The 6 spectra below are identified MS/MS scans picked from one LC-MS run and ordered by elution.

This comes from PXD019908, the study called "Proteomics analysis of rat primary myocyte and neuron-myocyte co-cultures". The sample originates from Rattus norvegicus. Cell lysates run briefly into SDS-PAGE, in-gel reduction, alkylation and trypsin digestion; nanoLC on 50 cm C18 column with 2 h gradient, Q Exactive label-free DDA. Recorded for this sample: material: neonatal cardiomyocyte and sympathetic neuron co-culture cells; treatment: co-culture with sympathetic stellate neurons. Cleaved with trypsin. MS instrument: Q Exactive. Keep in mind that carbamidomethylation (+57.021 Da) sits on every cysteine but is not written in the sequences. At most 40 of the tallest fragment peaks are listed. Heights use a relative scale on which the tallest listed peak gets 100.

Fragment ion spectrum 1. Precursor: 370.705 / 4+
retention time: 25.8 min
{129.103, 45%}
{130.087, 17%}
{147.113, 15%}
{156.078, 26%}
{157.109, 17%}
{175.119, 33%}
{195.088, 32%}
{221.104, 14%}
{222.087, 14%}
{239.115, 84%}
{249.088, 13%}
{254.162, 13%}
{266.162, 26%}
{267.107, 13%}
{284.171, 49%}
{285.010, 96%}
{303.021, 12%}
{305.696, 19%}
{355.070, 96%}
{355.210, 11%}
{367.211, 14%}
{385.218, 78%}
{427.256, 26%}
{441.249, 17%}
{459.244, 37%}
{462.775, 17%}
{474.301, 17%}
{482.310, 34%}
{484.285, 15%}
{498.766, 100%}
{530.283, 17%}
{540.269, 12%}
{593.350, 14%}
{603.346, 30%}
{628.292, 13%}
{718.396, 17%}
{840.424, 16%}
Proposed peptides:
* RPTVRPSSDVTHK | 0.99
Calculated monoisotopic mass: 1478.7954 Da | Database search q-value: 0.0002 | Neutral mass: 1478.791 Da
Ions assigned: 129.10 y1-18, 130.09 y1-17, 147.11 y1, 254.16 b2, 266.16 y2-18, 284.17 y2, 305.70 b5^2, 355.21 b3, 367.21 y3-18, 385.22 y3, 441.25 b8^2, 484.29 y4, 498.77 b9^2, 593.35 b5-17

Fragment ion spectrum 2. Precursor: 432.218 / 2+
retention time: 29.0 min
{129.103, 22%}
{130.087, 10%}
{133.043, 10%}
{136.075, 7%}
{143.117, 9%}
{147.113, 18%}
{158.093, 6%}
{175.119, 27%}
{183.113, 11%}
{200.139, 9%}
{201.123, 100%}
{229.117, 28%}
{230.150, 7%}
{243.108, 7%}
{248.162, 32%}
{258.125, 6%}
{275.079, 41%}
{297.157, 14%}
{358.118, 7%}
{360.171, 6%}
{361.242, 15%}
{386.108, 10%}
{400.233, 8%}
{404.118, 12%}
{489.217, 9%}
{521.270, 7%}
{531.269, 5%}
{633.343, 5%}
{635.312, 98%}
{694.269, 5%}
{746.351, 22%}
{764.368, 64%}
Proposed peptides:
* VEGGCITK | 0.99
Calculated monoisotopic mass: 862.4219 Da | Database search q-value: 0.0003 | Neutral mass: 862.421 Da
Ions assigned: 129.10 y1-18, 130.09 y1-17, 133.04 immonium C(cam), 147.11 y1, 201.12 a2, 229.12 b2, 230.15 y2-18, 248.16 y2, 275.08 int GGC, 361.24 y3, 404.12 int EGGC, 521.27 y4, 635.31 y6, 746.35 y7-18, 764.37 y7

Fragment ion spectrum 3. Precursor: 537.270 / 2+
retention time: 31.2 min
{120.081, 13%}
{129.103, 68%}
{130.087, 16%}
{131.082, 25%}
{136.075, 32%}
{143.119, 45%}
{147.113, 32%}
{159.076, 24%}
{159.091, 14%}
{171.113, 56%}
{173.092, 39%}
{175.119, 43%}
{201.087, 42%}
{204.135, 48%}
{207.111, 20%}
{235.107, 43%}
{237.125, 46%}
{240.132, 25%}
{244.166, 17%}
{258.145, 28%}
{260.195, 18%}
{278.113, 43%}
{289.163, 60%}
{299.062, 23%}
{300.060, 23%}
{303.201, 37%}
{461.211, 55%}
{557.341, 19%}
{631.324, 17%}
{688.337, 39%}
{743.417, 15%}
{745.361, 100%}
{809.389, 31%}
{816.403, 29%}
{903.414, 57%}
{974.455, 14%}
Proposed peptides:
* VASAGGGIGDGGR | 0.99
Calculated monoisotopic mass: 1072.5261 Da | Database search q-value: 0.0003 | Neutral mass: 1072.525 Da
Ions assigned: 131.08 int AS-28, 143.12 a2, 159.08 int AS, 171.11 b2, 175.12 y1, 240.13 b3-18, 258.15 b3, 289.16 y3, 461.21 y5, 631.32 y7, 688.34 y8, 745.36 y9, 816.40 y10, 903.41 y11, 974.46 y12

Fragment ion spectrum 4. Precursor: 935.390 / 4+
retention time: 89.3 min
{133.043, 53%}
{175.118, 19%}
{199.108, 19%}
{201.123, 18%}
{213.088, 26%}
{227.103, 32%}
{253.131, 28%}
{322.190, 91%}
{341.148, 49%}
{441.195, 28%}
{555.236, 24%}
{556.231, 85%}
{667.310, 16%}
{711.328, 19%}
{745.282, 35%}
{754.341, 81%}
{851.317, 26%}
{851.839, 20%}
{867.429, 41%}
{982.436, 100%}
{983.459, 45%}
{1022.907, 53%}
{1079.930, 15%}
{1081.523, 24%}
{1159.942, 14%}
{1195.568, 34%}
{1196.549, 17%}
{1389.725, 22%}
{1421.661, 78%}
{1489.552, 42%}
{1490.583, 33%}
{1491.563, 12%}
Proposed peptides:
* GDACKDDFDHDNVPDIDDICPENVDISETDFR | 0.90
Calculated monoisotopic mass: 3737.5370 Da | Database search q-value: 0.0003 | Neutral mass: 3737.531 Da
Ions assigned: 133.04 immonium C(cam), 175.12 y1, 199.11 int PE-28, 201.12 int IS, 213.09 int PD, 227.10 int PE, 322.19 y2, 341.15 int PEN, 556.23 int PDIDD, 667.31 y5, 711.33 y12^2, 745.28 b13^2, 754.34 y6, 851.32 b15^2, 867.43 y7, 982.44 y8, 1022.91 b18^2, 1081.52 y9, 1195.57 y10, 1421.66 y12, 1489.55 b13

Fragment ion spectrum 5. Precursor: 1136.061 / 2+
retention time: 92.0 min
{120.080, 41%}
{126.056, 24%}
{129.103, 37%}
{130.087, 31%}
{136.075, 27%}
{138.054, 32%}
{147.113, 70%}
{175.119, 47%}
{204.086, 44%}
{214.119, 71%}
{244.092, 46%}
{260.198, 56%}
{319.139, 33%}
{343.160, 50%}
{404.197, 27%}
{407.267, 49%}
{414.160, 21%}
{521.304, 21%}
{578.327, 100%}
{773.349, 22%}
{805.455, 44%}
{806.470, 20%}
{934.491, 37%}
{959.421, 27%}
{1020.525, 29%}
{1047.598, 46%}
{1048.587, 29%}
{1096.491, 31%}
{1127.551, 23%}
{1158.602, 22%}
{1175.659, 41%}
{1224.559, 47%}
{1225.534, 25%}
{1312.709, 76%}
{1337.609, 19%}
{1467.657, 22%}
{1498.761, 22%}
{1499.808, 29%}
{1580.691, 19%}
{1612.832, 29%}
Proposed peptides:
* VNESTQNWHQLENIGNFIK | 0.99
Calculated monoisotopic mass: 2270.1080 Da | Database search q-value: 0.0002 | Neutral mass: 2270.107 Da
Ions assigned: 120.08 immonium F, 129.10 y1-18, 130.09 y1-17, 147.11 y1, 214.12 b2, 244.09 int NE, 260.20 y2, 319.14 int GNF, 343.16 b3, 407.27 y3, 521.30 y4, 578.33 y5, 773.35 b7, 805.46 y7, 934.49 y8, 959.42 b8, 1047.60 y9, 1096.49 b9, 1127.55 p-17^2, 1158.60 y10-17, 1175.66 y10, 1224.56 b10, 1312.71 y11, 1337.61 b11, 1498.76 y12, 1580.69 b13, 1612.83 y13

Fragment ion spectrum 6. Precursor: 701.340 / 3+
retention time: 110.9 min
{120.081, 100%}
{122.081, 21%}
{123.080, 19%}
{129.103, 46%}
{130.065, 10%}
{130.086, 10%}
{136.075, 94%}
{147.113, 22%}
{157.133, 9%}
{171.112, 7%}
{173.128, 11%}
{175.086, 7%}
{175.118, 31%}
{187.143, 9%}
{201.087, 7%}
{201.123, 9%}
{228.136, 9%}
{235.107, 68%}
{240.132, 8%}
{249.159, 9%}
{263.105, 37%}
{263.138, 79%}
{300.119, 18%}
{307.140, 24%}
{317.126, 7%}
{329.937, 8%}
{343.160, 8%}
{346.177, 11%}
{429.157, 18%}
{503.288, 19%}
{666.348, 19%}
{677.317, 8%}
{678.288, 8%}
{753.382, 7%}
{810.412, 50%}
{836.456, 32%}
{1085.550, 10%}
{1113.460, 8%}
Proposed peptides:
* FDCGVVIAADMLGSYGSLAR | 0.90
Calculated monoisotopic mass: 2100.9972 Da | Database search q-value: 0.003 | Neutral mass: 2100.998 Da
Ions assigned: 120.08 immonium F, 136.08 immonium Y, 171.11 int LG, 173.13 int SL-28, 175.12 y1, 201.12 int SL, 235.11 a2, 263.11 b2, 317.13 int CGV, 503.29 y5, 666.35 y6, 678.29 b6, 753.38 y7, 810.41 y8